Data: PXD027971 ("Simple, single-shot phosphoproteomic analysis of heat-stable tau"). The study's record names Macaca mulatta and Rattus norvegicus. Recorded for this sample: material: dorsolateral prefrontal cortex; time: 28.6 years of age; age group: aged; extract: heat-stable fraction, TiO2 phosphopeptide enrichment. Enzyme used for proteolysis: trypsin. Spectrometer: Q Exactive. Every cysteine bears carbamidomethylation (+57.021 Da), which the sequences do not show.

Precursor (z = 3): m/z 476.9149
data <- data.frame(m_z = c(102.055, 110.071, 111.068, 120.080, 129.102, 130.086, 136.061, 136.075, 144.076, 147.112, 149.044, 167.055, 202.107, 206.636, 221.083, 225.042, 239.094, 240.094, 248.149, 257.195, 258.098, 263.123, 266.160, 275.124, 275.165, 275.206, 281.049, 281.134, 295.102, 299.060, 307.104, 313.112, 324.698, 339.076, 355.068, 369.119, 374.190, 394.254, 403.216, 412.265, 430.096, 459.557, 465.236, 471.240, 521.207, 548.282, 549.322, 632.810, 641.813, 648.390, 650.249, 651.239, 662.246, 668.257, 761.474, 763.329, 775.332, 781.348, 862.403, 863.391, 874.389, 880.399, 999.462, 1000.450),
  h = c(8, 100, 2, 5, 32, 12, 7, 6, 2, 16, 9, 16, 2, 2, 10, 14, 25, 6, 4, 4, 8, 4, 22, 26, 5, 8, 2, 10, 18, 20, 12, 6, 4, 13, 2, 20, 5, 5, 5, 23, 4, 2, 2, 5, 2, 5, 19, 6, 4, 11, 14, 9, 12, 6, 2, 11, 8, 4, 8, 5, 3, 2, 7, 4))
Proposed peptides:
#1 TNEDHLAVHKHK - 0.50
#2 TNEDHALVHKHK - 0.05
#3 something else - 0.45
These differ by one swap of neighbours.
What each peak is (top candidate):
mz,ion
147.112,y(1)
412.265,y(3)
206.636,y(3)^2
549.322,y(4)
275.165,y(4)^2
648.390,y(5)
324.698,y(5)^2
781.348,b(7)
641.813,b(11)^2
129.102,y(1)-H2O
130.086,y(1)-NH3
266.160,y(2)-H2O
394.254,y(3)-H2O
763.329,b(7)-H2O
862.403,b(8)-H2O
863.391,b(8)-NH3
999.462,b(9)-H2O
1000.450,b(9)-NH3
632.810,b(11)-H2O^2
471.240,parent-NH3^3
403.216,int HKH
102.055,immonium E
110.071,immonium H